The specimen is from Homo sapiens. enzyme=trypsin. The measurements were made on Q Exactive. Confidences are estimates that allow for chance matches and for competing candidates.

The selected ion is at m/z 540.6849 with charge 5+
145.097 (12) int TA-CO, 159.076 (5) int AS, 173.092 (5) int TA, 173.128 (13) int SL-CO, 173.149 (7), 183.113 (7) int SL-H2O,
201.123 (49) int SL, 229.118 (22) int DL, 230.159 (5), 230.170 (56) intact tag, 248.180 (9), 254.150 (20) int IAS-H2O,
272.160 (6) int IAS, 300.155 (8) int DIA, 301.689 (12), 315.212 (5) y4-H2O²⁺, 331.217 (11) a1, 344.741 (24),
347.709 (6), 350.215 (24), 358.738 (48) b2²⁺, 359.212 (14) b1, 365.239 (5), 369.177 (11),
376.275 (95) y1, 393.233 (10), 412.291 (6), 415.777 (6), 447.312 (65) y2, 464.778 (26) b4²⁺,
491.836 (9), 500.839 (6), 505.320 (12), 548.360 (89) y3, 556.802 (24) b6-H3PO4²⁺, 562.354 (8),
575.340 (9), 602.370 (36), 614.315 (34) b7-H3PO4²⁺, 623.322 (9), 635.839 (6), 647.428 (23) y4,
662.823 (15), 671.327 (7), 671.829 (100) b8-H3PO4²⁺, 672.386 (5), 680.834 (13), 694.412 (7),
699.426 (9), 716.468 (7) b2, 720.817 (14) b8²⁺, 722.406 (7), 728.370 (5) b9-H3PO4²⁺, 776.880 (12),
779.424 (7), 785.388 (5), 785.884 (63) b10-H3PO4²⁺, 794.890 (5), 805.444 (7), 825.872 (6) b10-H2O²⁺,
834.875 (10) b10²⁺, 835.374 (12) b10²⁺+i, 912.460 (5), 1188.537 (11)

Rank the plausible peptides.
[+229.1629]-EK[+229.1629]PDS[+79.9663]DDDLDIASLVTAK[+229.1629] (near certain, 99%)

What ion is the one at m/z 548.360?
m/z 548.360 is due to y3, that is, the last 3 residues (TAK), charge 1+.

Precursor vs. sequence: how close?
The calculated value is m/z 540.6857, and the resulting error is -1.5 ppm.